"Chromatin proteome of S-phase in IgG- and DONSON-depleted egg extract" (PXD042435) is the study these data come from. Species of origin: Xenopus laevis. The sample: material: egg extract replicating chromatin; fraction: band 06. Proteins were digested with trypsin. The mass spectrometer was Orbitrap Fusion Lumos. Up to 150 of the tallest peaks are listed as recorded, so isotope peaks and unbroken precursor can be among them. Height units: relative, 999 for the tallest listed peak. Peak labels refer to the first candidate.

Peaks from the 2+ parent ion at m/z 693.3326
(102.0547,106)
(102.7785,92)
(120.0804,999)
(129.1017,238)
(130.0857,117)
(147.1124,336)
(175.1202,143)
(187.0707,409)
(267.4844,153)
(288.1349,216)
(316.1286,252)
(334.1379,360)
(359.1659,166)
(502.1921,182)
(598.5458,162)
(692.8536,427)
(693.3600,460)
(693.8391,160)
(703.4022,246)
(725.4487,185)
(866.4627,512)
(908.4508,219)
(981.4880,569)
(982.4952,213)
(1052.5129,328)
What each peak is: 147.11 y1 +K | 703.40 y6 | 866.46 y7 +Y | 981.49 y8 +D | 1052.51 y9 +A | 187.07 b2 +EG | 334.14 b3 +F | 129.10 y1-H2O | 130.09 y1-NH3 | 316.13 b3-H2O | 502.19 b5-H2O | 102.05 a1 | 120.08 imm. F | 982.50 y8 M+1
Peptide: EGFADYTEQVVK
Certainty: 99%
Competing matches: -
Calculated mass: 1384.6511 Da | Precursor mass error: -0.3 ppm | Share of listed intensity explained: 67% | Bond coverage: 6 of 11 | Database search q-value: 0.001 | Neutral mass: 1384.651 Da